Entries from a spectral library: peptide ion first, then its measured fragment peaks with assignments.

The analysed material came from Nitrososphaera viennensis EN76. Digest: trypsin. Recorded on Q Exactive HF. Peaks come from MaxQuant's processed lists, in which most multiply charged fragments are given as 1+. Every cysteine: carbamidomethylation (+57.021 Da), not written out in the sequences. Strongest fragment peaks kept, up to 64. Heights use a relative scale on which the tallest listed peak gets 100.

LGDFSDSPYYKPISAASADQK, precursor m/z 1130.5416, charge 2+
158.9640 5
175.3727 2
210.7052 4
233.9444 2
257.1604 7 y2-H2O+
258.1450 15 a3+
275.1709 10 y2+
286.1396 5 b3+
292.1667 2 internal-YK
355.1598 2
366.5083 2
390.1980 7 y3+
405.2138 4 a4+
424.1868 4 internal-PYY
433.2090 2 b4+
437.1670 2 internal-FSDS
457.5649 2
461.2349 4 y4+
521.1149 2
548.2672 8 y5+
552.2815 7 internal-PYYK
603.3460 2
611.7766 2
619.3042 6 y6+
635.2646 5 b6+
686.2783 2
690.3405 5 y7+
704.2870 3 b7-H2O+
713.3436 2
722.2953 5 b7+
770.3971 2
777.3780 11 y8+
803.1436 2
804.4097 3 y15-H2O++
840.3383 2
914.9403 4
915.4540 2
982.4125 5 b9+
987.5109 52 y10+
987.9791 3 y18++
1097.5959 2 y11-H2O+
1115.6053 16 y11+
1145.4755 8 b10+
1188.8489 2
1273.5725 6 b11+
1278.6650 8 y12+
1371.6460 3
1441.7424 3 y13+
1456.7124 2
1538.7854 21 y14+
1625.8168 15 y15+
1985.8997 13 b19+
2242.0554 12
2260.0784 100 p+
Match confidence: 0.99